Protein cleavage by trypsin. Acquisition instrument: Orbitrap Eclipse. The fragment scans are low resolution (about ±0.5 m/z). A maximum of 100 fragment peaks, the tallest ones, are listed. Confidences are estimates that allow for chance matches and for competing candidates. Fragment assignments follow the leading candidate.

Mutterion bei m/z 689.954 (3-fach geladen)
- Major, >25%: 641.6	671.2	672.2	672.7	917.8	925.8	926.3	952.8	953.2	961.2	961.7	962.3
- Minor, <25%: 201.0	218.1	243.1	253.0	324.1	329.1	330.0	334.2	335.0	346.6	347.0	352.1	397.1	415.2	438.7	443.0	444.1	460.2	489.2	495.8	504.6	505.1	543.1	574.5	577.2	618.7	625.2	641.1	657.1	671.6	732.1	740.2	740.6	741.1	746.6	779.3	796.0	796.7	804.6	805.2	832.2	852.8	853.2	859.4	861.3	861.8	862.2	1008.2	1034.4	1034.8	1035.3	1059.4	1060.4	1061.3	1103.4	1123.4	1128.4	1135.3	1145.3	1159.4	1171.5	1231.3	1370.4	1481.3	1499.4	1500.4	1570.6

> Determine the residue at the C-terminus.
That is lysine (K).

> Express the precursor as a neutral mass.
Computed: 2066.840 Da. Method: (m/z − 1.00728) × 3.

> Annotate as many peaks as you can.
  618.7 y10++
  740.6 y12++ +ED
  804.6 y13++ +E
  460.2 b4
  961.7 b16++
  641.6 b16+++
  796.0 y13-H2O++
  952.8 b16-H2O++ or b16-NH3++

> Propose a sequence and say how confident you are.
KDESEEDEEEDQENSKK
Estimated confidence: 0.95

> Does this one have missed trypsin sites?
Uncut after K1 and K16; total 2.

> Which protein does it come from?
ATP-dependent DNA helicase SRS2 (SRS2, P12954), residues 679 to 695.

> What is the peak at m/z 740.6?
m/z 740.6 is due to y12++, that is, the last 12 residues (EDEEEDQENSKK), charge 2+.